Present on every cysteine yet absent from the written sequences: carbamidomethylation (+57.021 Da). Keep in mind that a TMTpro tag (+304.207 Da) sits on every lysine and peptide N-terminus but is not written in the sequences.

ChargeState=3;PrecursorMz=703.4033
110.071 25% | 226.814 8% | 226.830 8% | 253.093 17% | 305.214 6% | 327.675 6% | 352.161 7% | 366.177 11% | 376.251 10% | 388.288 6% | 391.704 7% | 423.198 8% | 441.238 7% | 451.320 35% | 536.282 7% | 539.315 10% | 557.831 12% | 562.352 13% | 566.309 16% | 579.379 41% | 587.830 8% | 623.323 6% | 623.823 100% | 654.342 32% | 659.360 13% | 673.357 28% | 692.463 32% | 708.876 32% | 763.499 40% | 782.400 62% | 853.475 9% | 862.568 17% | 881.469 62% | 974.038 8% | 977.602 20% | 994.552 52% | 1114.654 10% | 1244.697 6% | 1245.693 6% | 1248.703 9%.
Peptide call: AYDQVLHDVAIQK
Probability correct: 99%
Mods: only the fixed ones
Molecular formula: C83[13C]14H156N20[15N]4O27
Calculated monoisotopic mass: 2107.1923 Da
Bonds covered: 12 of 12
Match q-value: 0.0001
Measured neutral mass: 2107.188 Da
Residues the ladder does not order: none
Matched peaks: 110.071 [immonium H]; 253.093 [HD internal]; 305.214 [cleaved tag]; 352.161 [HDV internal]; 366.177 [LHD internal]; 376.251 [b1]; 423.198 [HDVA internal]; 451.320 [y1]; 539.315 [b2]; 557.831 [y7²⁺]; 562.352 [y2-NH3]; 566.309 [b7²⁺]; 579.379 [y2]; 623.823 [b8²⁺]; 654.342 [b3]; 673.357 [b9²⁺]; 692.463 [y3]; 708.876 [b10²⁺]; 763.499 [y4]; 782.400 [b4]; 853.475 [a5]; 862.568 [y5]; 881.469 [b5]; 977.602 [y6]; 994.552 [b6]; 1114.654 [y7]

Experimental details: Digest: trypsin. Instrument for these spectra: Orbitrap Fusion Lumos.